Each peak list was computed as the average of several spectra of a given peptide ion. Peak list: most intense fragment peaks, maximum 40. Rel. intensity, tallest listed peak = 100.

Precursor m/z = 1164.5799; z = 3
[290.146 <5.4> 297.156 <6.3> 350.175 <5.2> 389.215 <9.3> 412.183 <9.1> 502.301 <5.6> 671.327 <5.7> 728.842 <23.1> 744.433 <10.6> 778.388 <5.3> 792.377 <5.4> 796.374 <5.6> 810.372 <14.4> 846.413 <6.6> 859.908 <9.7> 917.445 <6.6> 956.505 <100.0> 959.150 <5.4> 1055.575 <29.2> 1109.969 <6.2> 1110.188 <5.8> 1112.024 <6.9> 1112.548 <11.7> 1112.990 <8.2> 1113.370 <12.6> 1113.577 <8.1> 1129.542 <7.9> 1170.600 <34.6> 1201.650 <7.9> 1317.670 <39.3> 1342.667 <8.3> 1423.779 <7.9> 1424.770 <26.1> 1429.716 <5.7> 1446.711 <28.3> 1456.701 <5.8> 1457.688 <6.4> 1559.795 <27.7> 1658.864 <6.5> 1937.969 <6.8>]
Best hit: TIPQADAM[Oxidation]KEAGINVDYVLEFDVPDELIVDR
Match confidence: highly likely, 90%
Modified residues: oxidation on M8
Formula: C154H243N37O53S
Explained intensity: 61%
Cleavages seen: 13 of 30
Protein: Adenylate kinase (adk, P69441)
Residues whose order the peaks leave open: T1-I13, D16-Y17, P24-L27, D30-R31
Labelled peaks: 290.15 is y2 +DR, 389.22 is y3 +V, 502.30 is y4 +I, 956.51 is y8, 1055.58 is y9 +V, 1170.60 is y10 +D, 1317.67 is y11 +F, 1446.71 is y12 +E, 1559.80 is y13 +L, 1658.86 is y14 +V, 1342.67 is b13, 1456.70 is b14 +N, 778.39 is b15 2+ +V, 917.45 is b17 2+ +DY, 297.16 is internal-PQA, 412.18 is internal-PQAD, 1457.69 is b14 13C

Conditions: This sample is of Escherichia coli origin. MS2 fragmentation method: HCD.